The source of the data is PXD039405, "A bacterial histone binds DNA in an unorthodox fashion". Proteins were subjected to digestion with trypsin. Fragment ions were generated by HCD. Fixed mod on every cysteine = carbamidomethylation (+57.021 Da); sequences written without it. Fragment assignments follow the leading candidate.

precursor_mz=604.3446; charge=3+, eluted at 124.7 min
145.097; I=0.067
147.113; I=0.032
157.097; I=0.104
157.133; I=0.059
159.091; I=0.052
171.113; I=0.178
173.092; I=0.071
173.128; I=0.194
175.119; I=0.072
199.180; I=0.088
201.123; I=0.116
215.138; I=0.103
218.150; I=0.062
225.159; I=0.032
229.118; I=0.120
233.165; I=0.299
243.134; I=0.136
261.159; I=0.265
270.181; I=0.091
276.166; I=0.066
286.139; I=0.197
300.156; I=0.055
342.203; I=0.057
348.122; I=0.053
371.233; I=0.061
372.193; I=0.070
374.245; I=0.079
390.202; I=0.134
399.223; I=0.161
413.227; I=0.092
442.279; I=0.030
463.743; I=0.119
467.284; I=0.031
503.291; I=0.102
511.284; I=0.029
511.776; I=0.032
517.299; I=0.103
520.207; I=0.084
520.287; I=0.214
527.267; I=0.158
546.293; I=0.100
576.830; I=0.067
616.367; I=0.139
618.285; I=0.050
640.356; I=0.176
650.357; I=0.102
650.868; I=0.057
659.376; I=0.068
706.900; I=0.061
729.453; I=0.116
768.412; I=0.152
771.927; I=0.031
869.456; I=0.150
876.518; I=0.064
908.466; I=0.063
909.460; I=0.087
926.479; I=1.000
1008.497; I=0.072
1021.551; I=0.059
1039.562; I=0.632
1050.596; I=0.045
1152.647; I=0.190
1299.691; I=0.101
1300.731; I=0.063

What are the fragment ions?
y1 at 175.119 | y2 at 276.166 | y3 at 413.227 | y4 at 527.267 | y5 at 640.356 | y6 at 768.412 | y7 at 869.456 | y8 at 926.479 | y8++ at 463.743 | y9 at 1039.562 | y9++ at 520.287 | y10 at 1152.647 | y10++ at 576.830 | y11++ at 650.357 | y12++ at 706.900 | b2 at 171.113 | b3 at 270.181 | b4 at 399.223 | b6 at 659.376 | y8-H2O at 908.466 | y8-NH3 at 909.460 | y9-H2O at 1021.551 | y9-H2O++ at 511.284 | y9-NH3++ at 511.776 | int GV at 157.097 | int VE-CO at 201.123 | int EL-CO at 215.138 | int VE at 229.118 | int LF-CO at 233.165 | int EL at 243.134 | int LF at 261.159 | int GVE at 286.139 | int VEL at 342.203 | int ELF-H2O at 372.193 | int LFI at 374.245 | int ELF at 390.202

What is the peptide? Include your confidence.
LGVELFIIGTQLNHTR
Conf.: 99%